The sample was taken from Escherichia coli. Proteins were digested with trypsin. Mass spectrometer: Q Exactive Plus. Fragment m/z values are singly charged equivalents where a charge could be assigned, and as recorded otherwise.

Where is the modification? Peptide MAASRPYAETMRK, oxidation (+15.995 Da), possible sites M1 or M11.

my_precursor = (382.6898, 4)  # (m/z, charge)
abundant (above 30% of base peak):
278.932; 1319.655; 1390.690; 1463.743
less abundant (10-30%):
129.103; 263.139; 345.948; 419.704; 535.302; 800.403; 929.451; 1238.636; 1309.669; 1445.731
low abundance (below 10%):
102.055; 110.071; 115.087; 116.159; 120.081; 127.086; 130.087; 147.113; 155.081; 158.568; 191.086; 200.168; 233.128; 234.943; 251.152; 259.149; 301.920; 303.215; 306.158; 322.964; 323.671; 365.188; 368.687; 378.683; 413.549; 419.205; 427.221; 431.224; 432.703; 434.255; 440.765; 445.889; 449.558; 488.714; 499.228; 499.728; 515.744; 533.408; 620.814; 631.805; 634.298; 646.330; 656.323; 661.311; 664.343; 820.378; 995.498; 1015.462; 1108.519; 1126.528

The modification is on M1: M[+15.9949]AASRPYAETMRK. y4 at 535.302, y10 at 1238.636 and y11 at 1309.669 will fit M1 but will not fit M11.

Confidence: high
Annotated peaks:
| m/z | ion |
|---|---|
| 102.055 | imm E |
| 129.103 | y1-H2O |
| 130.087 | y1-NH3 |
| 147.113 | y1 |
| 155.081 | b2-CH4SO |
| 191.086 | a2 |
| 259.149 | y4-H2O^2 |
| 303.215 | y2 |
| 323.671 | y5-H2O^2 |
| 413.549 | y10^3 |
| 432.703 | b8^2 |
| 434.255 | y3 |
| 488.714 | b9-NH3^2 |
| 535.302 | y4 |
| 646.330 | y5-H2O |
| 664.343 | y5 |
| 800.403 | b8-CH4SO |
| 929.451 | b9-CH4SO |
| 995.498 | y8 |
| 1238.636 | y10 |
| 1309.669 | y11 |